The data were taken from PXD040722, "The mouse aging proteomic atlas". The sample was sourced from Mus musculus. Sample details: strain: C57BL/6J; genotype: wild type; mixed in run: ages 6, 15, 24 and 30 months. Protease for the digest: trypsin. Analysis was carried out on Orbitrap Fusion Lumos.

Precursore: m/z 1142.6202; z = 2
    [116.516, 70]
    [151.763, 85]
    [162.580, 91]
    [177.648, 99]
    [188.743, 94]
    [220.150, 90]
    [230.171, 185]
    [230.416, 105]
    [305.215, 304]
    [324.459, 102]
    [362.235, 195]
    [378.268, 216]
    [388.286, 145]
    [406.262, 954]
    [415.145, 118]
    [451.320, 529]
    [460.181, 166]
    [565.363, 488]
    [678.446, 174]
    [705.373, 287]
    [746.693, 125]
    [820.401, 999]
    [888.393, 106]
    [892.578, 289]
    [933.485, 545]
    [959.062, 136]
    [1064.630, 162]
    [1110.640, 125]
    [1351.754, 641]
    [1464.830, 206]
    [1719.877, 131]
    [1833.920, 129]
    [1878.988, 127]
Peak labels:
ion	m/z
whole tag	305.215
a(1)	378.268
b(1)	406.262
internal PSDD	415.145
y(1)	451.320
internal PW[Trp->Kynurenin]GD	460.181
y(2)	565.363
y(3)	678.446
b(4)	705.373
b(5)	820.401
y(5)	892.578
b(6)	933.485
y(7)	1064.630
y(9)	1351.754
y(10)	1464.830
b(13)	1719.877
b(14)	1833.920
y(14)	1878.988
Proposed peptides:
1) [TMTpro]-TPSDDLPW[Trp->Kynurenin]GDLTLNK[TMTpro] [probable, 90%]
PTMs: a TMTpro tag on the N-terminus, oxidation to kynurenine on W8 and a TMTpro tag on K15; Formula: C89[13C]14H164N20[15N]4O33; Monoisotopic mass: 2283.2244 Da; Cleavages seen: 9 of 14; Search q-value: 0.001; Organism: Mus musculus; Residues whose order the peaks leave open: P2-D4, P7-W8, G9-D10, L11-T12